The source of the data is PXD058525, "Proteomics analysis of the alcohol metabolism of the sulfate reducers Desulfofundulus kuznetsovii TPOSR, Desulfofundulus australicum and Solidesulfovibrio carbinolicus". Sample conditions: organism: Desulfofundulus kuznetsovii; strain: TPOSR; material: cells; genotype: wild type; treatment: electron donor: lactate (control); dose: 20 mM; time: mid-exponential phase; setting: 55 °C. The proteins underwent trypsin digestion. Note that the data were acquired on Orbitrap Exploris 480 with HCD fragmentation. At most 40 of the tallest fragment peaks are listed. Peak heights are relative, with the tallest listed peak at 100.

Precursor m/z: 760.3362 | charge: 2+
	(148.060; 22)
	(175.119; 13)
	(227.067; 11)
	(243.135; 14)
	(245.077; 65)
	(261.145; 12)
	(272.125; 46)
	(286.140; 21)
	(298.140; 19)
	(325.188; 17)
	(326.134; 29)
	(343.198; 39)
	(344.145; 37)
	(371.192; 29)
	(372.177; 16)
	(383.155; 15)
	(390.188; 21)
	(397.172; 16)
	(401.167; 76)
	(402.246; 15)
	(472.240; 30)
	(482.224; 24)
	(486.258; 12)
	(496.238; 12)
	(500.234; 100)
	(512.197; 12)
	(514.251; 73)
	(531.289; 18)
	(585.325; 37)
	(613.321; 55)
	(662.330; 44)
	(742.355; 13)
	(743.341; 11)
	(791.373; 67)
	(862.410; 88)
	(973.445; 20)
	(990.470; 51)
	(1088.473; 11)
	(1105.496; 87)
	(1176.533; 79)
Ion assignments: 175.119: y1, 227.067: b2-H2O, 245.077: b2, 286.140: int. DVA, 326.134: b3-H2O, 344.145: b3, 397.172: b4-H2O, 401.167: int. DVAD, 402.246: y3, 512.197: b5-H2O, 531.289: y4, 662.330: y5, 791.373: y6, 862.410: y7, 973.445: y8-NH3, 990.470: y8, 1088.473: y9-NH3, 1105.496: y9, 1176.533: y10
Putative peptide: EDVADQAEMENIR
Confidence: fairly confident
Mods: none
Precursor mass error: -2.8 ppm
Bonds covered: 10 of 12
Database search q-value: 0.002
From protein: Chemotaxis protein MotB (SAMN02745219_02753, A0A1M6K0Y9)
Residues: 99-111
Order not shown by the fragments: E1-D2, N11-I12